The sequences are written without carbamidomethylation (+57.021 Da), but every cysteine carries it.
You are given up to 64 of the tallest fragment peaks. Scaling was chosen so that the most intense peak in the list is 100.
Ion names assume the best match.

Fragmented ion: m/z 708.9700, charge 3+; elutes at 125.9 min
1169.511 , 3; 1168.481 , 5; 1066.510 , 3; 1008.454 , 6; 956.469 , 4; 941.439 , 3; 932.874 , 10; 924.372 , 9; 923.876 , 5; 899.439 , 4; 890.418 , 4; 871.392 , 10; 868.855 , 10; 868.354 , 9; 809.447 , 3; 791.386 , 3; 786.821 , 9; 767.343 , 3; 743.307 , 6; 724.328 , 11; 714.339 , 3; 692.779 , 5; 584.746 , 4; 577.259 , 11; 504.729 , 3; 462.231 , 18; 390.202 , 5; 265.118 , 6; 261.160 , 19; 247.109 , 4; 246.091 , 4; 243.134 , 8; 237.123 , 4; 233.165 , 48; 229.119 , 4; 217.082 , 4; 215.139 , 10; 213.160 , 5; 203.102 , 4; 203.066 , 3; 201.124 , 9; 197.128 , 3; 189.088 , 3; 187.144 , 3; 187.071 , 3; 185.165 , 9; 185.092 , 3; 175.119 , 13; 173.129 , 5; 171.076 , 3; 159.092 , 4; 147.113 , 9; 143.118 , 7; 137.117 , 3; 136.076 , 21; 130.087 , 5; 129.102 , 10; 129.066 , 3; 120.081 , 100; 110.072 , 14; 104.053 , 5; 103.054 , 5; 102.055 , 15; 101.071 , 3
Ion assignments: y1 175.12, y4 462.23, y5 577.26, y6 724.33, y7 871.39, y8 1008.45, y8++ 504.73, y9 1168.48, y9++ 584.75, y11++ 692.78, y12++ 743.31, y13++ 786.82, y14++ 868.35, y15++ 932.87, b2 261.16, b3 390.20, y15-H2O++ 923.88, y15-NH3++ 924.37, a2 233.17, int. ST-H2O 171.08, int. ST 189.09, int. LE-CO 215.14, int. SE 217.08, int. LE 243.13, immonium E 102.06, immonium H 110.07, immonium F 120.08, immonium Y 136.08, y14++ M+1 868.86
Sequence: FLEYSTSECHFFN[Deamidated]GTER (prob. 99%)
PTMs: deamidation on N13
Chemical formula: C94H129N23O32S
Theoretical neutral mass: 2123.8895 Da
Matched intensity: 71%
Backbone bonds with an ion: 12 of 16
Neutral mass: 2123.888 Da
Residues whose order the peaks leave open: F1-L2, S7-E8, G14-E16

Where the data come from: Sample organism: Homo sapiens. Recorded for this sample: material: formalin-fixed paraffin-embedded tumor tissue; clinical group: diffuse large B-cell lymphoma; mixed: patient tumor and super-SILAC cell line standard; extract: tryptic peptides, strong anion exchange fractionation. How were the ions fragmented? By HCD.